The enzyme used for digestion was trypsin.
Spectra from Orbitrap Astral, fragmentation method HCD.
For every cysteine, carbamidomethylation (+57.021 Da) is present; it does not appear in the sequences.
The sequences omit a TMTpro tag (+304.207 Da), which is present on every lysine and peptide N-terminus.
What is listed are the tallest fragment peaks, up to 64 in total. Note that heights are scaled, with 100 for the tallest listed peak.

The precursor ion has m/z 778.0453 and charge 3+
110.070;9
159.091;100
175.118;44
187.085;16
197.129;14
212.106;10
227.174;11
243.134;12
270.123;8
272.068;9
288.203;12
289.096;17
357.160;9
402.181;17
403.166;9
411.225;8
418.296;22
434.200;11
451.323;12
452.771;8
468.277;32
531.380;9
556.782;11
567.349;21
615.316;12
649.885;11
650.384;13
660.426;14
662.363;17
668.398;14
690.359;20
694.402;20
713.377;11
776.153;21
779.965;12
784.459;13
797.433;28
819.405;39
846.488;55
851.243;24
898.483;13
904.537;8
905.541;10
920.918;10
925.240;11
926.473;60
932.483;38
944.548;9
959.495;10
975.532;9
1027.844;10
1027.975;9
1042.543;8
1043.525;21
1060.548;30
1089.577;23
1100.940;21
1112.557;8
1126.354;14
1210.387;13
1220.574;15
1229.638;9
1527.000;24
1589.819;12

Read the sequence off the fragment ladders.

At charge 3+, a precursor m/z of 778.0453 gives a neutral mass of 2331.114 Da.

y ladder from the C-terminus, baseline water + proton = 19.018:
y1 175.118: +156.100 = R
y2 288.203: +113.085 = L/I
y 690.359: +402.156 = a stretch that the mass alone does not identify
y 819.405: +129.046 = E
y 932.483: +113.078 = L/I
y 1060.548: +128.065 = Q
y 1220.574: +160.026 = C(+57.02)
MH+ minus the last y ion: 1111.55 = a stretch that the mass alone does not identify

The b-ion series, read from the N-terminus, with a start of 1.007 (one proton):
b1 468.277: +467.270 = Y with the terminal +304.21
b2 567.349: +99.072 = V
b3 668.398: +101.049 = T
b4 797.433: +129.035 = E
b5 926.473: +129.040 = E
b6 1112.557: +186.084 = W

Sequence with mass gaps: YVTEEWCQLE<gap 402.156>LR. L = Leu or Ile.

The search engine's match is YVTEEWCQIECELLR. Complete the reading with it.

C(+57.02)EL weighs 402.157, for the gap of 402.156.
Total: 2331.120 Da calculated, 2331.114 Da from the precursor.

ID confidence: near certain, 99%
Ion assignments:
* 175.118 = y1
* 288.203 = y2
* 690.359 = y5
* 819.405 = y6
* 932.483 = y7
* 1060.548 = y8
* 1220.574 = y9
* 468.277 = b1
* 567.349 = b2
* 668.398 = b3
* 797.433 = b4
* 926.473 = b5
* 1112.557 = b6
* 1042.543 = y8-H2O
* 1043.525 = y8-NH3
* 650.384 = b3-H2O
* 898.483 = a5
* 227.174 = LL internal
* 243.134 = IE internal
* 289.096 = CQ internal
* 402.181 = CQI internal
* 403.166 = IEC internal
* 159.091 = W immonium